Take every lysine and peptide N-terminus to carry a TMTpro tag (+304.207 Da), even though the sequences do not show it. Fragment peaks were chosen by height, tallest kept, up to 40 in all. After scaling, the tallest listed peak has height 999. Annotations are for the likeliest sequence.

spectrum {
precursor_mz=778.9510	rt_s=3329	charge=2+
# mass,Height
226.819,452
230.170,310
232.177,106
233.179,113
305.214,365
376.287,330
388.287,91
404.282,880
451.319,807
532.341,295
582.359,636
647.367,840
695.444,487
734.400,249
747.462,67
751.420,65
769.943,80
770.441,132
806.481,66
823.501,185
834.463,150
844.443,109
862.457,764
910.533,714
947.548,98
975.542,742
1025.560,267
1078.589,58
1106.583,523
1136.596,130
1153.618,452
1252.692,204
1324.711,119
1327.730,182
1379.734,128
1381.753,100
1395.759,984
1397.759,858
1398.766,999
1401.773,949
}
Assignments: {"451.32": "y(1) +K", "582.36": "y(2) +M", "695.44": "y(3) +L", "823.50": "y(4) +Q", "910.53": "y(5) +S", "1025.56": "y(6) +D", "1153.62": "y(7) +Q", "404.28": "b(1) +V", "532.34": "b(2) +Q", "647.37": "b(3) +D", "734.40": "b(4) +S", "862.46": "b(5) +Q", "975.54": "b(6) +L", "1106.58": "b(7) +M", "806.48": "y(4)-NH3", "1136.60": "y(7)-NH3", "844.44": "b(5)-H2O", "376.29": "a(1)", "834.46": "a(5)", "947.55": "a(6)", "1078.59": "a(7)", "769.94": "prec-H2O 2+", "770.44": "prec-NH3 2+", "305.21": "cleaved tag"}
Leading candidate: VQDSQLMK [high]
Molecular formula: C55[13C]14H119N13[15N]4O20S | Calculated monoisotopic mass: 1555.8889 Da | Error: -0.9 ppm | Observed mass: 1555.887 Da

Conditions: Protease: trypsin. Run on Orbitrap Fusion Lumos.